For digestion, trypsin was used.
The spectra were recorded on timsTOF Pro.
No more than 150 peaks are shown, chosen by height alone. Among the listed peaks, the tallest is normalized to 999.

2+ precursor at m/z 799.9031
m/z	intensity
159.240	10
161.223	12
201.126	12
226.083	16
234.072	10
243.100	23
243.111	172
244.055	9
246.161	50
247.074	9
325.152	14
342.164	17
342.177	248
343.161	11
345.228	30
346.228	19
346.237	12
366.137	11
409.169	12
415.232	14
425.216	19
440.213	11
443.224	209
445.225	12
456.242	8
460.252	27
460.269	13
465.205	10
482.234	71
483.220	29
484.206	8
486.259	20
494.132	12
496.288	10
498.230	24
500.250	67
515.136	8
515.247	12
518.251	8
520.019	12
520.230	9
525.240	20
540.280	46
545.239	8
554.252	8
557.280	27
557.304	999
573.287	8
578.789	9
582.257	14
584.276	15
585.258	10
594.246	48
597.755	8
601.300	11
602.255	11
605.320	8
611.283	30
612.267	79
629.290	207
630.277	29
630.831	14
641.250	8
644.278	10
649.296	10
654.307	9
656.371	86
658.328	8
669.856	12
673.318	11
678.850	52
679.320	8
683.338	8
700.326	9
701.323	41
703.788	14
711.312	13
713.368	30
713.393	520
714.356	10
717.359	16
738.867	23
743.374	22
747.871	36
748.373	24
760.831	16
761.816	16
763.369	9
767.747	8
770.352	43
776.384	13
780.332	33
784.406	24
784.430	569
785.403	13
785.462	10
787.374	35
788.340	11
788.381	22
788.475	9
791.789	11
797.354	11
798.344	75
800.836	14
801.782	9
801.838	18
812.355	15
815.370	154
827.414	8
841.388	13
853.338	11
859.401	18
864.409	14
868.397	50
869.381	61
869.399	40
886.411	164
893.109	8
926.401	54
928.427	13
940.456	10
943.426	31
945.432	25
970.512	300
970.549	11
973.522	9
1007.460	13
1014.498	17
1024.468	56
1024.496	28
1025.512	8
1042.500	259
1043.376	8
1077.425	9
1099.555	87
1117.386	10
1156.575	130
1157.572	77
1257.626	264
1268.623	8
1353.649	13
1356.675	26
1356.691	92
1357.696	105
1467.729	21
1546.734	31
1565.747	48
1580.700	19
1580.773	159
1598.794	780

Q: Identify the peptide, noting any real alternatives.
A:
1) NQVTGEWAGVPDVAR - 99%

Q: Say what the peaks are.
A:
b2-NH3 226.08
b2 243.11
y2 246.16
b3-NH3 325.15
b3 342.18
y3 345.23
a4 415.23
b4-H2O 425.22
b4 443.22
y4 460.25
b5-H2O 482.23
b5-NH3 483.22
b5 500.25
y5-NH3 540.28
y5 557.30
y11^2 578.79
b6-H2O 611.28
b6-NH3 612.27
b6 629.29
y6 656.37
y13-H2O^2 669.86
y13^2 678.85
y7 713.39
y8 784.43
a7 787.37
a7+i 788.38
b7-H2O 797.35
b7 815.37
b8-H2O 868.40
b8-NH3 869.38
b8-H2O+i 869.40
b8 886.41
b9-NH3 926.40
b9 943.43
y9 970.51
a10 1014.50
b10-H2O 1024.50
b10 1042.50
y10 1099.56
y11 1156.58
y11+i 1157.57
y12 1257.63
b13 1353.65
y13 1356.69
y13+i 1357.70
y14-NH3 1467.73
precursor 1598.79

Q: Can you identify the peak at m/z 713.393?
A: That peak, m/z 713.393, is y7: the last 7 residues (GVPDVAR), charge 1+.

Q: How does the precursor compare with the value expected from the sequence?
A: Theory gives m/z 799.8997; the error is then +4.2 ppm.